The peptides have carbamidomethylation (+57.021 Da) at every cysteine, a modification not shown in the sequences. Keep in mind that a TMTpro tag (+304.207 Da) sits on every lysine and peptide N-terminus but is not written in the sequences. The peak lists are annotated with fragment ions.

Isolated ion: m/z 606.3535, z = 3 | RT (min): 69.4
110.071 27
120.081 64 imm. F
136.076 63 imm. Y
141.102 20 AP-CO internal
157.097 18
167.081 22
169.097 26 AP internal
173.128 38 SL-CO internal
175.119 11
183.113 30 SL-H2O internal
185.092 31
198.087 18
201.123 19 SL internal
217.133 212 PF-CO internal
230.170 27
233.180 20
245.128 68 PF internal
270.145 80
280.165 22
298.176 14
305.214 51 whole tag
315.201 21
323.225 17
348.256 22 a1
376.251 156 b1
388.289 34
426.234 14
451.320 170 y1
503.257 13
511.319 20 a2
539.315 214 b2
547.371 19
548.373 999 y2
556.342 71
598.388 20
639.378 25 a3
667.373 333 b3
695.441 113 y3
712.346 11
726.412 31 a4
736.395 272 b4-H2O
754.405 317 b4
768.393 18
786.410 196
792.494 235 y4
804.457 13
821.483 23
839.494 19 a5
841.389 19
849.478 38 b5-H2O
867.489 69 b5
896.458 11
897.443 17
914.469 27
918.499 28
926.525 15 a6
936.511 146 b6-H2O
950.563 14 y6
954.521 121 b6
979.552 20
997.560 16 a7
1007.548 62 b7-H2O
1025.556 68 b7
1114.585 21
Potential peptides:
1) AYQSLSAPFPK - 0.99
PTMs: only the fixed ones; Calculated monoisotopic mass: 1816.0380 Da; Matched intensity: 82%; Bond coverage: 10 of 10; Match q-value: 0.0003; Protein: Neurosecretory protein VGF (Vgf, P20156); Protein positions: 271-281; Neutral mass: 1816.039 Da

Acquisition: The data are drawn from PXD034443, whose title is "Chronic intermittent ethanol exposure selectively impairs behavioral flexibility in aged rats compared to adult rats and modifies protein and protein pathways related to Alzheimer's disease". Sample from Rattus norvegicus. Recorded for this sample: material: hippocampus; time: aged (70 weeks old at start); tmt mix: ethanol gavage and water gavage rats; fraction: 15. Proteins were subjected to digestion with trypsin. These spectra were measured on Q Exactive HF.